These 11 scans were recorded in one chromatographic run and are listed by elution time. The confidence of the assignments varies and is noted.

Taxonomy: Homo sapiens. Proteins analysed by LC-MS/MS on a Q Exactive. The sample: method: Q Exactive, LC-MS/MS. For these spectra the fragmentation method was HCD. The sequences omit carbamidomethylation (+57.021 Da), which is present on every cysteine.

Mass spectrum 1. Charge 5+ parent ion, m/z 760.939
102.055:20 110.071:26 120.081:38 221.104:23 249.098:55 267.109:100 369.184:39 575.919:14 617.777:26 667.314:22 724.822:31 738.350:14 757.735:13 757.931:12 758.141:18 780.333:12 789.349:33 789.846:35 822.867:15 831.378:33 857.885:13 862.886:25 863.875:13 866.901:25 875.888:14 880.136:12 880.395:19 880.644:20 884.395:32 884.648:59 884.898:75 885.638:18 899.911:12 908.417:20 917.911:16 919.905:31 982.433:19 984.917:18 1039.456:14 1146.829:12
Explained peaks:
369.18	y6++
617.78	y11++
667.31	y12++
724.82	y13++
789.35	y14++
862.89	y15++
919.91	y16++
267.11	b2
831.38	b16++
866.90	b17++
249.10	b2-H2O
822.87	b16-NH3++
908.42	b18-H2O++
102.06	a1
110.07	imm. H
120.08	imm. F
789.85	y14++ isotope
Candidate: EHPGGEEVLREQAGGDATENFEDVGHSTDAREM(ox)SK, probability 0.90
Intensity explained: 55%
Source protein: Cytochrome b5 (CYB5A, P00167)

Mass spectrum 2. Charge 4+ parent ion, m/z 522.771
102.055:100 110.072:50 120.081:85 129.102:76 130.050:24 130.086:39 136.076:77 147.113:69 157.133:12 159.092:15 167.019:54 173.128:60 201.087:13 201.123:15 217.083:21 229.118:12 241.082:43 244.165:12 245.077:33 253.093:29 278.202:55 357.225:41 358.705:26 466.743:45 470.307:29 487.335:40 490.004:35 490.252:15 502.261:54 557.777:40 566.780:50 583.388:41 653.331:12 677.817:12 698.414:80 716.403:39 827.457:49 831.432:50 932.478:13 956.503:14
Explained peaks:
147.11	y1
487.34	y4
716.40	y6
358.71	y6++
831.43	y7
932.48	y8
466.74	y8++
502.26	y9++
566.78	y10++
201.12	b2
357.23	b3
470.31	b4
583.39	b5
698.41	b6
827.46	b7
956.50	b8
129.10	y1-H2O
130.09	y1-NH3
557.78	y10-H2O++
173.13	a2
201.09	internal-EA
217.08	internal-TD
229.12	internal-LD
245.08	internal-DE
102.06	imm. E
Candidate: SLRLLDEEEATDNDLRAK, probability 0.99
Intensity explained: 66%
Source protein: Programmed cell death 6-interacting protein (PDCD6IP, Q8WUM4)

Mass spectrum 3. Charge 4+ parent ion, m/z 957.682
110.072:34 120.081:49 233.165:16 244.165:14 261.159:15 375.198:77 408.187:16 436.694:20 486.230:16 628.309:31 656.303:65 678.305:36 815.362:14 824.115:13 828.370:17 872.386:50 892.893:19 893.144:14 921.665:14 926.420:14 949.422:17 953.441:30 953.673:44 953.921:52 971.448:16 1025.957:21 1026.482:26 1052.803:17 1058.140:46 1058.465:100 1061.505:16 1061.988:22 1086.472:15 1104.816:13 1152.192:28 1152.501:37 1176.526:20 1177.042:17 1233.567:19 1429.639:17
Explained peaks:
375.20	y3
678.31	y6
815.36	y7
408.19	y7++
872.39	y8
436.69	y8++
971.45	y9
486.23	y9++
1086.47	y10
1058.14	y30+++
261.16	b2
656.30	b5
1025.96	b19++
1061.51	b20++
1176.53	b22++
1233.57	b23++
233.17	a2
628.31	a5
953.44	parent-NH3++++
110.07	imm. H
120.08	imm. F
1058.47	y30+++ isotope
Candidate: FLEEHPGGEEVLREQAGGDATENFEDVGHSTDARE, probability 0.90
Intensity explained: 65%
Source protein: Cytochrome b5 (CYB5A, P00167)

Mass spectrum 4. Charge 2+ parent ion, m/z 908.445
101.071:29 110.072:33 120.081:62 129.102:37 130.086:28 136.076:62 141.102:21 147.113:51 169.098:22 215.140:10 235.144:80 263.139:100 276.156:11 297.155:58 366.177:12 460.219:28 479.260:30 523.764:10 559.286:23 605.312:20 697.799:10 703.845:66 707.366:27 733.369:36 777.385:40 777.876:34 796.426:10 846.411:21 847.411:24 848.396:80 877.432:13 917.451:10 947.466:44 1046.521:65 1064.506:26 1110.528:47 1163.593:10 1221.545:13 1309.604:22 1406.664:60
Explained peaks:
147.11	y1
276.16	y2
605.31	y5
733.37	y6
848.40	y7
947.47	y8
1110.53	y9
1309.60	y11
1406.66	y12
703.85	y12++
777.39	y13++
263.14	b2
129.10	y1-H2O
130.09	y1-NH3
1221.55	y10-NH3
235.14	a2
141.10	internal-PA-CO
169.10	internal-PA
297.16	internal-PAQ
460.22	internal-PAQY
559.29	internal-PAQYV
101.07	imm. Q
120.08	imm. F
136.08	imm. Y
Candidate: VYFPAQYVDQTDLEK, probability 0.99
Intensity explained: 75%
Source protein: Hydroxymethylglutaryl-CoA synthase, mitochondrial (HMGCS2, P54868)

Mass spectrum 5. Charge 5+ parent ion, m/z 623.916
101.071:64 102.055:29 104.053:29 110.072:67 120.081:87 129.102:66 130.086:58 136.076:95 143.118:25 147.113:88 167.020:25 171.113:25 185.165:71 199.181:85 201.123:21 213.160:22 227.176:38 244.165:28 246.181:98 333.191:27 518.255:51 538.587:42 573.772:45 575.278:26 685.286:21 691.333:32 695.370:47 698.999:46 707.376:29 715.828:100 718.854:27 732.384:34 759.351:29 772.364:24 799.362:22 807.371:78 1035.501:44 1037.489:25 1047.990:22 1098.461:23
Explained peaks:
147.11	y1
246.18	y2
799.36	y7
807.37	y15++
538.59	y15+++
227.18	b2
695.37	b12++
129.10	y1-H2O
130.09	y1-NH3
199.18	a2
143.12	internal-GL-CO
171.11	internal-GL
101.07	imm. Q
104.05	imm. M
110.07	imm. H
136.08	imm. Y
Candidate: LLQPHDRIMGLDLPDGGHLTHGYMSDVK, probability 0.90
Intensity explained: 51%
Source protein: Serine hydroxymethyltransferase, mitochondrial (SHMT2, P34897)

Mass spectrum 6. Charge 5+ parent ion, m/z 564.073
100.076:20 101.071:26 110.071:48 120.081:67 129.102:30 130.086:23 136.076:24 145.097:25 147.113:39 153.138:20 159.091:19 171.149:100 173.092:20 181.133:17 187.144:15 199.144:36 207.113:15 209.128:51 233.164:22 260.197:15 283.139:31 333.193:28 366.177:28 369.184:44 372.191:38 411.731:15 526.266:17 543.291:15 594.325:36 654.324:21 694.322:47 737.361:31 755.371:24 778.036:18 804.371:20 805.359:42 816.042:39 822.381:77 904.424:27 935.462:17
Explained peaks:
147.11	y1
260.20	y2
594.33	y9++
904.42	y15++
816.04	y21+++
199.14	b2
129.10	y1-H2O
130.09	y1-NH3
181.13	b2-H2O
171.15	a2
101.07	imm. Q
110.07	imm. H
120.08	imm. F
Candidate: VVATN(deam)GDTHLGGEDFDQRVMEHFIK, probability 0.90
Intensity explained: 40%
Source protein: Endoplasmic reticulum chaperone BiP (HSPA5, P11021)

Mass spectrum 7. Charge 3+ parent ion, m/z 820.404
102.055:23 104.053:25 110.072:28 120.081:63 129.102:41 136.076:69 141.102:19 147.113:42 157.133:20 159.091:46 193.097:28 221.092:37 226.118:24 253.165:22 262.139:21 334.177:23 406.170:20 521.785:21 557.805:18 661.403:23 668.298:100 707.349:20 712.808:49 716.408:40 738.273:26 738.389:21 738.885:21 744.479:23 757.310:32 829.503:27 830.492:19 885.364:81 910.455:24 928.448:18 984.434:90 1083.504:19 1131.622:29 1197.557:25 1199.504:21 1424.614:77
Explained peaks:
147.11	y1
885.36	y7
984.43	y8
1083.50	y9
1197.56	y10
716.41	b6
829.50	b7
1131.62	b11
738.39	b14++
129.10	y1-H2O
253.17	b2-NH3
521.79	b10-H2O++
557.81	b11-NH3++
334.18	internal-VFS
102.06	imm. E
104.05	imm. M
120.08	imm. F
136.08	imm. Y
738.89	b14++ isotope
Candidate: LRPSYVLSGSAMNVVFSEDEMK, probability 0.90
Intensity explained: 51%
Source protein: Carbamoyl-phosphate synthase [ammonia], mitochondrial (CPS1, P31327)

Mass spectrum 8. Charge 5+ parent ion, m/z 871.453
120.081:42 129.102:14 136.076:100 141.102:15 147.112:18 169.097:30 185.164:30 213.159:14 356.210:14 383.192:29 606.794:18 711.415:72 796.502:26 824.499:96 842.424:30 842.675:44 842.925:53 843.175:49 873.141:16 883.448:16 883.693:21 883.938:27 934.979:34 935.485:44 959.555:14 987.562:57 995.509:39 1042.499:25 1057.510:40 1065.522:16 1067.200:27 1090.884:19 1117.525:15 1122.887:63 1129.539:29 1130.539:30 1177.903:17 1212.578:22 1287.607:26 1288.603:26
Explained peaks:
147.11	y1
934.98	y17++
1122.89	y31+++
711.42	b7
356.21	b7++
824.50	b8
987.56	b9
129.10	y1-H2O
796.50	a8
383.19	internal-PAVD
136.08	imm. Y
935.49	y17++ isotope
Candidate: RAIAELGIYPAVDPLDSTSRIMDPNIVGSEHYDVARGVQK, probability 0.60

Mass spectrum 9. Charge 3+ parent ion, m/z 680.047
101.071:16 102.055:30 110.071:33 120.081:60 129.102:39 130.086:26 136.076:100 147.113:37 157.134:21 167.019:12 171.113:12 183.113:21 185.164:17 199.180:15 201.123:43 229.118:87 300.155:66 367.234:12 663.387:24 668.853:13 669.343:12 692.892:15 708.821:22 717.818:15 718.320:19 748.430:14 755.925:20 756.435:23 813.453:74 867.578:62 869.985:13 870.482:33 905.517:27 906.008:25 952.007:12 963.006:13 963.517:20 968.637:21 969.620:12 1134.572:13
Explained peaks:
147.11	y1
867.58	y8
968.64	y9
663.39	y12++
755.93	y14++
813.45	y15++
869.99	y16++
905.52	y17++
963.01	y18++
229.12	b2
300.16	b3
129.10	y1-H2O
130.09	y1-NH3
201.12	a2
171.11	internal-LG
102.06	imm. E
963.52	y18++ isotope
Candidate: LDALDANDELTPLGRILAK, probability 0.99
Intensity explained: 53%
Source protein: ATP-dependent RNA helicase A (DHX9, Q08211)

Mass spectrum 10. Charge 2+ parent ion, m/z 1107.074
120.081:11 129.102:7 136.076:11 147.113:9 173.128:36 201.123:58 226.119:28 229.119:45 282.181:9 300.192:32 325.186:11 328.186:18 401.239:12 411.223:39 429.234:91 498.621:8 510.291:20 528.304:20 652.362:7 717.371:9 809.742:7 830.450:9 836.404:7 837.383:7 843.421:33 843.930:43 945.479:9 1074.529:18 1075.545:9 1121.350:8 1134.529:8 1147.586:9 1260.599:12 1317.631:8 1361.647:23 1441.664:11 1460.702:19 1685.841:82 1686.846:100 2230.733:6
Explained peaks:
147.11	y1
717.37	y7
830.45	y8
945.48	y9
1074.53	y10
1260.60	y11
1361.65	y12
1460.70	y13
1685.84	y15
843.42	y15++
201.12	b2
300.19	b3
429.23	b4
528.30	b5
129.10	y1-H2O
282.18	b3-H2O
411.22	b4-H2O
510.29	b5-H2O
173.13	a2
401.24	a4
226.12	internal-PQ
229.12	internal-VE
325.19	internal-VPQ
328.19	internal-VVE
843.93	y15++ isotope
1686.85	y15 isotope
Candidate: TVVEVPQVTWEDIGGLEDVK, probability 0.99
Intensity explained: 87%
Source protein: Transitional endoplasmic reticulum ATPase (VCP, P55072)

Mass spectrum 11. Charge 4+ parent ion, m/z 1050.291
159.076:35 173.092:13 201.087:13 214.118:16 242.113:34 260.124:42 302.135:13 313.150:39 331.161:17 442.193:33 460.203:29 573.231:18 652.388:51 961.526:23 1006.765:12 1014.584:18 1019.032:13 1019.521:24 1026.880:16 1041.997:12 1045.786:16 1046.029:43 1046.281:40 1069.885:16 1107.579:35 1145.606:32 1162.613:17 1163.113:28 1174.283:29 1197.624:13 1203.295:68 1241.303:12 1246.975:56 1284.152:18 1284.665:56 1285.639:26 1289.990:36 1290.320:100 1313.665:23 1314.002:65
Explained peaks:
652.39	y6
961.53	y18++
1019.03	y19++
1162.61	y22++
1284.15	y25++
1026.88	y29+++
1069.89	y30+++
1107.58	y31+++
1174.28	y33+++
1203.30	y34+++
1246.98	y35+++
1289.99	y36+++
1313.67	y37+++
159.08	b2
260.12	b3
331.16	b4
460.20	b5
242.11	b3-H2O
313.15	b4-H2O
442.19	b5-H2O
573.23	b6-H2O
1045.79	parent-H2O++++
1046.03	parent-NH3++++
173.09	internal-TA
201.09	internal-AE
302.14	internal-TAE
1046.28	parent-NH3++++ isotope
1163.11	y22++ isotope
1290.32	y36+++ isotope
1314.00	y37+++ isotope
Candidate: TGTAEMSSILEERILGADTSVDLEETGRVLSIGDGIARVH, probability 0.90
Intensity explained: 82%
Source protein: ATP synthase F(1) complex subunit alpha, mitochondrial (ATP5F1A, P25705)